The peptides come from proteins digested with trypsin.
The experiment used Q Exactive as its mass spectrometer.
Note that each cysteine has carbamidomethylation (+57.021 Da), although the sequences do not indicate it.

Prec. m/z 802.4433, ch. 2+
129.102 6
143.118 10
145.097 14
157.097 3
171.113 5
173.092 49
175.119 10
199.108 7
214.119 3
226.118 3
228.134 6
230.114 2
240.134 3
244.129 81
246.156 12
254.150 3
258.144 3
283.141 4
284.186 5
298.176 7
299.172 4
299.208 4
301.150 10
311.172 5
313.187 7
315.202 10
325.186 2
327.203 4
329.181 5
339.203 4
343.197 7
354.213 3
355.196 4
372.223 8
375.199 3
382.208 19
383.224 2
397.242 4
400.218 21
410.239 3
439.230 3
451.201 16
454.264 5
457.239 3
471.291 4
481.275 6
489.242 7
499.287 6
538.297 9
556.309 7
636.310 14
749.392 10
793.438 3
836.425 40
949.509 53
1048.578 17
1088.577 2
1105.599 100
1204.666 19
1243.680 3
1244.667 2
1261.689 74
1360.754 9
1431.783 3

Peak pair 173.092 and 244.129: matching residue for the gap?
The peaks are 71.037 apart, matching alanine (A) with residue mass 71.037.

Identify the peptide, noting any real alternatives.
TAAVGVGVLSLFNEAR (confidence 99%)

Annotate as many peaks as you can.
175.119 -> y1, 246.156 -> y2, 375.199 -> y3, 489.242 -> y4, 636.310 -> y5, 749.392 -> y6, 836.425 -> y7, 949.509 -> y8, 1048.578 -> y9, 1105.599 -> y10, 1204.666 -> y11, 1261.689 -> y12, 1360.754 -> y13, 1431.783 -> y14, 173.092 -> b2, 244.129 -> b3, 343.197 -> b4, 400.218 -> b5, 499.287 -> b6, 556.309 -> b7, 1088.577 -> y10-NH3, 1243.680 -> y12-H2O, 1244.667 -> y12-NH3, 226.118 -> b3-H2O, 325.186 -> b4-H2O, 382.208 -> b5-H2O, 481.275 -> b6-H2O, 538.297 -> b7-H2O, 145.097 -> a2, 315.202 -> a4, 372.223 -> a5, 471.291 -> a6, 793.438 -> precursor-H2O++, 129.102 -> int(VG-CO), 143.118 -> int(AV-CO), 157.097 -> int(VG), 171.113 -> int(AV), 214.119 -> int(GVG), 228.134 -> int(AVG), 299.172 -> int(AAVG), 313.187 -> int(VGVG), 327.203 -> int(AVGV)

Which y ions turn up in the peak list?
y1, y2, y3, y4, y5, y6, y7, y8, y9, y10, y11, y12, y13 and y14.

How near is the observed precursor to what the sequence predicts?
Expected m/z 802.4438; deviation -0.6 ppm.

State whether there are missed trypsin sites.
None present.